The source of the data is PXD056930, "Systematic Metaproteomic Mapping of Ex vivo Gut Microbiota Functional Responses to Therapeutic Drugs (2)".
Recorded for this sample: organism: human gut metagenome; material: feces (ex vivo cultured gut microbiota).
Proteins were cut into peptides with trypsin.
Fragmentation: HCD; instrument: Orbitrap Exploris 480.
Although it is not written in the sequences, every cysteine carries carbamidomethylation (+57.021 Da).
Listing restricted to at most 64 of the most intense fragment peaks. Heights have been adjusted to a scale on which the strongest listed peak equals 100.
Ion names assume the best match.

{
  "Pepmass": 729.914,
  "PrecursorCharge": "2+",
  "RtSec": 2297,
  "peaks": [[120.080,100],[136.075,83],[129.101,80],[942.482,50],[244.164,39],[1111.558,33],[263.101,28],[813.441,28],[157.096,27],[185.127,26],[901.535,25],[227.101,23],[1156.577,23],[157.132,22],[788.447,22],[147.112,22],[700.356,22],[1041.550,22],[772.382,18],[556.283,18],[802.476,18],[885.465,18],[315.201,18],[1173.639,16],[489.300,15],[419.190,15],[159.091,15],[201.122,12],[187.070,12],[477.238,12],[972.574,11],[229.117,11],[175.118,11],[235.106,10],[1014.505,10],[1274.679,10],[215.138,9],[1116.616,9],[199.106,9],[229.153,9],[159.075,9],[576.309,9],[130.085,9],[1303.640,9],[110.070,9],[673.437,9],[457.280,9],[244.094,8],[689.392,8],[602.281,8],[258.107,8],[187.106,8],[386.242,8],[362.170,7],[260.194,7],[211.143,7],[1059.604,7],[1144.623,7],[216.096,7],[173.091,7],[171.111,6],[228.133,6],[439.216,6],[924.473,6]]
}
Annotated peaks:
147.112: y1 +K
260.194: y2 +I
489.300: y4 +TQ
788.447: y7 +DAI
901.535: y8 +I
972.574: y9 +A
1059.604: y10 +S
1116.616: y11 +G
1173.639: y12 +G
1274.679: y13 +T
185.127: b2 +LA
129.101: y1-H2O
130.085: y1-NH3
157.132: a2
Sequence: LATGGSAIDAITQIK
Match probability: 99%
Runners-up: n/a
PTMs: none; Calculated monoisotopic mass: 1457.8090 Da; Intensity explained: 25%; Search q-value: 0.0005; Order not fixed by the main ion series: L1-A2, D9-I11, T12-Q13